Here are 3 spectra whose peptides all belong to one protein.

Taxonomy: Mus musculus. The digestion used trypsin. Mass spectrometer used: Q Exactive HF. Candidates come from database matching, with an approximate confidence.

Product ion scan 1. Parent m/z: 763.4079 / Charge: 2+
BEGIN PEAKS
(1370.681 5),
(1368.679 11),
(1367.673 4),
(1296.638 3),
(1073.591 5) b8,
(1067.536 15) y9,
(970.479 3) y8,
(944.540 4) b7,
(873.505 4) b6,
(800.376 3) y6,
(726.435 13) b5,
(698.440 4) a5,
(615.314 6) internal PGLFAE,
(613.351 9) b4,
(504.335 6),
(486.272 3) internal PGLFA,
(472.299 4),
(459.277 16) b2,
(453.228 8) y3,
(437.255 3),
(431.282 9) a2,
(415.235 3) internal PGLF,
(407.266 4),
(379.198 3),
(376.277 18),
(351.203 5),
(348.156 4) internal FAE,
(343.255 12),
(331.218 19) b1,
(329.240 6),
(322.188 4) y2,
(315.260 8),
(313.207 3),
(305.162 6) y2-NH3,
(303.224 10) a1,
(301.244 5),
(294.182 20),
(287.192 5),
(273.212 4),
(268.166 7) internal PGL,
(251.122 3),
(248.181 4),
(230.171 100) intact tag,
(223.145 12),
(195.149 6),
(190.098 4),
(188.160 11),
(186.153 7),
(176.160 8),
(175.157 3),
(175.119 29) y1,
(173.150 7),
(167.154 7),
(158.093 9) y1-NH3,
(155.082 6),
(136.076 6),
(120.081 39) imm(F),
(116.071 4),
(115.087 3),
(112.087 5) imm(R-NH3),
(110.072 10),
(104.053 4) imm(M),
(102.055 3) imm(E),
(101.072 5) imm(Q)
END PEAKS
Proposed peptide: [+229.1629]-TQPGLFAEMFR
Certainty: 99%
Alternatives: nothing close

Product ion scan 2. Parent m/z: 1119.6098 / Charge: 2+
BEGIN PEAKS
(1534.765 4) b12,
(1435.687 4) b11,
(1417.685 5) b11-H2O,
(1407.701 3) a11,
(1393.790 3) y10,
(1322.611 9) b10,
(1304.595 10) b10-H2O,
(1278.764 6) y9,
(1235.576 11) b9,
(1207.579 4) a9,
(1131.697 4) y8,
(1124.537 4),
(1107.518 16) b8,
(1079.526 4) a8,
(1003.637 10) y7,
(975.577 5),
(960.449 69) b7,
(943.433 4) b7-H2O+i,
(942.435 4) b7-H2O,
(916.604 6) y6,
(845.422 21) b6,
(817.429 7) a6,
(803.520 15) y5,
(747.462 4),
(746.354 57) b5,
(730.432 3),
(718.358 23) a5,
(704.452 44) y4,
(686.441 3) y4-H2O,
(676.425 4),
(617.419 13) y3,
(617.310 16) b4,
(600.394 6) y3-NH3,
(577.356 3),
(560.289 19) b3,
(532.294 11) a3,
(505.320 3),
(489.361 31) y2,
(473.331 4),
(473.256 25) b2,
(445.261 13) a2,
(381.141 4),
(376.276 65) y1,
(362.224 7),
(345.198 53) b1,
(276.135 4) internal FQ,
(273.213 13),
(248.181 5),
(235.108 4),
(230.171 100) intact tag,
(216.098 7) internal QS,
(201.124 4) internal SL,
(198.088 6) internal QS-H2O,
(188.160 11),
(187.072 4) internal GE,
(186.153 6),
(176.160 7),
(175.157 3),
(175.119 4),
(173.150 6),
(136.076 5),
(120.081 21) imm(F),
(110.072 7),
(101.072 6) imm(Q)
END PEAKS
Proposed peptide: [+229.1629]-DQSGEVDFQSLVSQLK[+229.1629]
Certainty: 99%
Alternatives: nothing close

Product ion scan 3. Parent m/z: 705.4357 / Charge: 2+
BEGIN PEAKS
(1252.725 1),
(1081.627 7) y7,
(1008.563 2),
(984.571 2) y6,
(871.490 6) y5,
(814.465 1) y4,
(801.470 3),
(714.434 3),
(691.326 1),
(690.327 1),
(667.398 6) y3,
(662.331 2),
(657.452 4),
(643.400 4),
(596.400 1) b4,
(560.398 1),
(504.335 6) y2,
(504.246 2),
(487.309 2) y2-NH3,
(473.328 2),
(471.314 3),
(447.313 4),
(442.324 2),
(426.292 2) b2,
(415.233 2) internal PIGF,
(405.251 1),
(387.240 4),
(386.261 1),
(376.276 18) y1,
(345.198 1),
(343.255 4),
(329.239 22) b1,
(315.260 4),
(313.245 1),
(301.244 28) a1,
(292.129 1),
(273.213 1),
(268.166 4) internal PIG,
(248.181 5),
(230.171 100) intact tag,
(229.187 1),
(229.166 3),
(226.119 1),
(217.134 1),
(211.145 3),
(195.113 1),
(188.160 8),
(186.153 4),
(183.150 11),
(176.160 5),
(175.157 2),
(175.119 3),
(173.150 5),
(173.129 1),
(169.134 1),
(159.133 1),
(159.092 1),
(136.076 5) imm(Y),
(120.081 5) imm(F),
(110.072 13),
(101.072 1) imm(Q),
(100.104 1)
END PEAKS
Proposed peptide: [+229.1629]-VPIGFYQK[+229.1629]
Certainty: 99%
Alternatives: nothing close

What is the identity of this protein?
Phosphorylase b kinase regulatory subunit alpha, skeletal muscle isoform (Phka1, P18826).

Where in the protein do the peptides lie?
DQSGEVDFQSLVSQLK (757-772), TQPGLFAEMFR (908-918), VPIGFYQK (1085-1092).

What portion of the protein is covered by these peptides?
35 of 1241 residues covered (3%).